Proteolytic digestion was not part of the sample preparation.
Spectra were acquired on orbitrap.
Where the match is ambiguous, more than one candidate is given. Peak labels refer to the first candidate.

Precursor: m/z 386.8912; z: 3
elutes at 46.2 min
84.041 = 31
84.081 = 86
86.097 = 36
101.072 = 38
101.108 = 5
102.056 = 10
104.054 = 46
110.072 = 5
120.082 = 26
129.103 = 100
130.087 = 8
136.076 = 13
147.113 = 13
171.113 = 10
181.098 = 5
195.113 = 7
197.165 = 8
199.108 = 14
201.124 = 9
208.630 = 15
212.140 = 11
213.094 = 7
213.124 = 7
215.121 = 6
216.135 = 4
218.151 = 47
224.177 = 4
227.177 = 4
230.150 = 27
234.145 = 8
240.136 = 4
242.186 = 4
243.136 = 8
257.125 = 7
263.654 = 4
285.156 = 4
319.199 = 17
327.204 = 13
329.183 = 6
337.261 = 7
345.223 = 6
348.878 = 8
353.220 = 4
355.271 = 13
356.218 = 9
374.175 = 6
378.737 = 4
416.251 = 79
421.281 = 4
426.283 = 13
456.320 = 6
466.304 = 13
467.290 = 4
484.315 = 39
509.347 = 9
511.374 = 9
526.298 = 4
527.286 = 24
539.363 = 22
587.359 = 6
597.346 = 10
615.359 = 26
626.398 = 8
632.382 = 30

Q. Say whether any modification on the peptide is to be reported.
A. No, nothing to report.

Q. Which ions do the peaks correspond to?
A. 84.081: immonium K-NH3; 86.097: immonium L/I; 101.072: immonium Q; 101.108: a1+; 102.056: immonium E; 104.054: immonium M; 171.113: internal PT-CO; 181.098: internal PT-H2O; 199.108: internal PT; 201.124: y2-NH3+; 208.630: y4++; 212.140: internal TK-H2O; 218.151: y2+; 224.177: b2-H2O+; 227.177: internal LL; 230.150: internal TK; 234.145: b4-NH3++; 242.186: b2+; 243.136: internal LE; 263.654: y5-H2O++; 319.199: y3+; 327.204: internal PTK; 337.261: b3-H2O+; 355.271: b3+; 356.218: internal LLE; 374.175: internal LEM; 416.251: y4+; 456.320: a4+; 466.304: b4-H2O+; 467.290: b4-NH3+; 484.315: b4+; 526.298: y5-H2O+; 527.286: y5-NH3+; 587.359: a5+; 597.346: b5-H2O+; 615.359: b5+

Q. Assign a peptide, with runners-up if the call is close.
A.
1. KLLEMQPTKA (prob. 99%)

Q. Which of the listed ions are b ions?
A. b2, b3, b4 and b5.